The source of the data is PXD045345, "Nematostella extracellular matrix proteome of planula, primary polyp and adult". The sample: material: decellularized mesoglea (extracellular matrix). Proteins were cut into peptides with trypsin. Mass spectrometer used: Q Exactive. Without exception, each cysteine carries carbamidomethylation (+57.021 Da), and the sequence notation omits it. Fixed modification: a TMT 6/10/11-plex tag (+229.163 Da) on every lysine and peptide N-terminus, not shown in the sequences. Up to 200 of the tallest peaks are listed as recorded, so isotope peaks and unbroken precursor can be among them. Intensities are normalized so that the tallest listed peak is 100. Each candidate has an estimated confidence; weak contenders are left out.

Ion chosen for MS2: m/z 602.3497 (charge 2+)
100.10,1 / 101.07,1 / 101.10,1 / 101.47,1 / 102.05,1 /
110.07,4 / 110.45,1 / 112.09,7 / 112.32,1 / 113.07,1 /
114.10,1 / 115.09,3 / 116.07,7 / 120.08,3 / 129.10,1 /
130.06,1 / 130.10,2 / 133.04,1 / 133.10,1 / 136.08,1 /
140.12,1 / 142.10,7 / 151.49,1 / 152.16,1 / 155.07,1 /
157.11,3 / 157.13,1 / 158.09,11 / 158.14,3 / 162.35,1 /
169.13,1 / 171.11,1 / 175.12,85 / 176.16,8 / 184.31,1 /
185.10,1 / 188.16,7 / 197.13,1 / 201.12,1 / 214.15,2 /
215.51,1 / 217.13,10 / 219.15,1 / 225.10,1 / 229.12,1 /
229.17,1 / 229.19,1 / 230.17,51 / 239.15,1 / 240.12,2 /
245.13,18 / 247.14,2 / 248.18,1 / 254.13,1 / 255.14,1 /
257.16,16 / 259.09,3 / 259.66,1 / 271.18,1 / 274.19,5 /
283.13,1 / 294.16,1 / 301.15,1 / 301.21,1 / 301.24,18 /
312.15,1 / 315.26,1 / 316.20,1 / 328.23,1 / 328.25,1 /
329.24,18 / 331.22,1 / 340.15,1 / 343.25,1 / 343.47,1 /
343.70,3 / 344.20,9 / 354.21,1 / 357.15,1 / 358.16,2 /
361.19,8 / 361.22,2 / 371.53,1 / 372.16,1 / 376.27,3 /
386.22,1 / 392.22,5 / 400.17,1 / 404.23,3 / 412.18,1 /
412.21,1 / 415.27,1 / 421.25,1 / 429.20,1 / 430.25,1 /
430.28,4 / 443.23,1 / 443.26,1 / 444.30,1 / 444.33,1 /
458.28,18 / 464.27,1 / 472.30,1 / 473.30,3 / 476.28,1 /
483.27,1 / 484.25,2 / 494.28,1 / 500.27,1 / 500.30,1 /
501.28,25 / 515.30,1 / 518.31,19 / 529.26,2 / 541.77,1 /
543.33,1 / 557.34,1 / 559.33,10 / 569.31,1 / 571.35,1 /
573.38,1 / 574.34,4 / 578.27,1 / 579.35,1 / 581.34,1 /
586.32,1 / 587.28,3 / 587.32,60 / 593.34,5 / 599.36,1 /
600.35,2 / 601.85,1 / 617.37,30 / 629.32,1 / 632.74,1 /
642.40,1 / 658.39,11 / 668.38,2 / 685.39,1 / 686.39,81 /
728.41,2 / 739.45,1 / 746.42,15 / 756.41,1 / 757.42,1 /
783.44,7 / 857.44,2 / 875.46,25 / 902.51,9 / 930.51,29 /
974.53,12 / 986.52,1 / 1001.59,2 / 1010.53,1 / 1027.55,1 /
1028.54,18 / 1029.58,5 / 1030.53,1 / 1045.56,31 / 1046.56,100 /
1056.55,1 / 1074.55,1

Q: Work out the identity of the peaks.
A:
| m/z | ion |
|---|---|
| 175.12 | y1 |
| 274.19 | y2 |
| 421.25 | y3 |
| 518.31 | y4 |
| 259.66 | y4++ |
| 617.37 | y5 |
| 746.42 | y6 |
| 875.46 | y7 |
| 329.24 | b1 |
| 458.28 | b2 |
| 587.32 | b3 |
| 686.39 | b4 |
| 783.44 | b5 |
| 930.51 | b6 |
| 1029.58 | b7 |
| 157.11 | y1-H2O |
| 158.09 | y1-NH3 |
| 257.16 | y2-NH3 |
| 404.23 | y3-NH3 |
| 500.30 | y4-H2O |
| 501.28 | y4-NH3 |
| 600.35 | y5-NH3 |
| 728.41 | y6-H2O |
| 857.44 | y7-H2O |
| 569.31 | b3-H2O |
| 668.38 | b4-H2O |
| 301.24 | a1 |
| 430.28 | a2 |
| 559.33 | a3 |
| 658.39 | a4 |
| 902.51 | a6 |
| 1001.59 | a7 |
| 593.34 | precursor-H2O++ |
| 169.13 | int. VP-CO |
| 197.13 | int. VP |
| 201.12 | int. EV-CO |
| 217.13 | int. PF-CO |
| 219.15 | int. FV-CO |
| 229.12 | int. EV |
| 245.13 | int. PF |
| 247.14 | int. FV |
| 259.09 | int. EE |
| 340.15 | int. EEV-H2O |
| 344.20 | int. VPF |
| 358.16 | int. EEV |
| 443.26 | int. VPFV |
| 102.05 | E immonium |
| 112.09 | R-NH3 immonium |
| 120.08 | F immonium |
| 230.17 | cleaved tag |

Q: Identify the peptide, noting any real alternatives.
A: VEEVPFVR
Chance of being right: 99%

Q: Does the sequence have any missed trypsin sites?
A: None present.

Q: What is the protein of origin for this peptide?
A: Gelsolin-like domain-containing protein (NEMVEDRAFT_v1g177729, A7RGU9), residues 181 to 188.